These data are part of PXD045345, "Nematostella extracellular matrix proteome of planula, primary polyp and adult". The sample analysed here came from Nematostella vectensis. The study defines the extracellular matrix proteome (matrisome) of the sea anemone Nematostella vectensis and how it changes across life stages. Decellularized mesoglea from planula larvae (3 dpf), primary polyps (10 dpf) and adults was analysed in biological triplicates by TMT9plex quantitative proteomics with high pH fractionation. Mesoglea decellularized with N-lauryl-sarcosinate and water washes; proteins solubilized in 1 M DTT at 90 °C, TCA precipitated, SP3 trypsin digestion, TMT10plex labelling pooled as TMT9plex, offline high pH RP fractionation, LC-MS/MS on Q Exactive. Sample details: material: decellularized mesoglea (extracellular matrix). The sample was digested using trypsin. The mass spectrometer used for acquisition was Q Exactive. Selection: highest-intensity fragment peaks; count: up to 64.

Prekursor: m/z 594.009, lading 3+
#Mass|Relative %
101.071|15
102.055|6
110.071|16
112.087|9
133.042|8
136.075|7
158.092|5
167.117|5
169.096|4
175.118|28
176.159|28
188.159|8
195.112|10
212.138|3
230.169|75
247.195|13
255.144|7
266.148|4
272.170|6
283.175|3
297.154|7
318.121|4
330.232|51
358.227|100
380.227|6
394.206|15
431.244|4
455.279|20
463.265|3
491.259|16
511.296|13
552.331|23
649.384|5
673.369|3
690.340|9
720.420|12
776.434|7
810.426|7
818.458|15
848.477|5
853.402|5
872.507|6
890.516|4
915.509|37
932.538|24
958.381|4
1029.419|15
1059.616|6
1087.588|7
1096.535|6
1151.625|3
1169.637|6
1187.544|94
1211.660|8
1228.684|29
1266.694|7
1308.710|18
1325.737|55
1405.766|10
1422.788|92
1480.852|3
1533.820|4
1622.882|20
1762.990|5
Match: [+229.1629]-QPPPAQPPARPAAPR
ID confidence: 0.99
Next best: none close
PTMs: a TMT 6/10/11-plex tag on the N-terminus
Calculated monoisotopic mass: 1779.0107 Da
Share of listed intensity explained: 69%
Cleavages seen: 9 of 14
Termini: one end was not made by the enzyme
Assignments:
101.071	imm Q
112.087	imm R-NH3
158.092	y(1)-NH3
167.117	int PP-CO
169.096	int PA
175.118	y(1)
195.112	int PP
230.169	tag ion
255.144	y(2)-NH3
266.148	int PPA
272.170	y(2)
297.154	int PAQ
330.232	a(1)
358.227	b(1)
394.206	int PPAQ
455.279	b(2)
491.259	int PPPAQ
511.296	y(5)
552.331	b(3)
649.384	b(4)
720.420	b(5)
818.458	y(8)-NH3
848.477	b(6)
915.509	y(9)-NH3
932.538	y(9)
1211.660	y(12)-NH3
1228.684	y(12)
1308.710	y(13)-NH3
1325.737	y(13)
1405.766	y(14)-NH3
1422.788	y(14)